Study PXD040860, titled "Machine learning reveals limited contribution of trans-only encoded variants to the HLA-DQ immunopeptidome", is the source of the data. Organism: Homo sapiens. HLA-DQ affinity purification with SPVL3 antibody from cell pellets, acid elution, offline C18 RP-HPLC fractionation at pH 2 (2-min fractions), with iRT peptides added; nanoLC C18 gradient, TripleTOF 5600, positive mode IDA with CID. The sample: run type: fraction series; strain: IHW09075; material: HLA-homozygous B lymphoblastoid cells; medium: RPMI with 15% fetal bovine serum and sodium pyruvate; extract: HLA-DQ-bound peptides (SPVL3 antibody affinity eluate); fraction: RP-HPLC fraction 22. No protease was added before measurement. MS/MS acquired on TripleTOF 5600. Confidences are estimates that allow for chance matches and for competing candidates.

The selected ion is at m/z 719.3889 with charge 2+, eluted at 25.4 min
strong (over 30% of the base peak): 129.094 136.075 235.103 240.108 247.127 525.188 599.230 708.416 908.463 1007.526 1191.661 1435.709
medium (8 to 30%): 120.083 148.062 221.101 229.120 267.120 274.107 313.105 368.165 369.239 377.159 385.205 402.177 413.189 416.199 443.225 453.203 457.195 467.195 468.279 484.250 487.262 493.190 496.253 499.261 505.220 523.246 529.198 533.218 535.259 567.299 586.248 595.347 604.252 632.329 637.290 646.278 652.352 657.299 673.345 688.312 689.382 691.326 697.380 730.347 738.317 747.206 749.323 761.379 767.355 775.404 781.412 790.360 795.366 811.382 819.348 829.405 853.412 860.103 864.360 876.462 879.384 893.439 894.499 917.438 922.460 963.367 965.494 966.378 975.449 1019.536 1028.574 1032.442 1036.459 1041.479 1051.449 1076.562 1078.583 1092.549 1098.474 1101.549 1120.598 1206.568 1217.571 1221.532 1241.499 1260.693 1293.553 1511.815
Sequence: LVKGFYPSDIAVE
ID confidence: firm, 99%
PTMs: none | Molecular formula: C68H104N14O20 | Calculated monoisotopic mass: 1436.7551 Da | Explained intensity: 19% | Bond coverage: 6 of 12 | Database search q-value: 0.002 | Order not fixed by the main ion series: L1-F5, P7-D9
Assignments:
* 120.083 = imm(F)
* 136.075 = imm(Y)
* 148.062 = y1
* 229.120 = y2-H2O
* 247.127 = y2
* 708.416 = b6
* 730.347 = y7
* 893.439 = y8
* 1007.526 = b9
* 1120.598 = b10
* 1191.661 = b11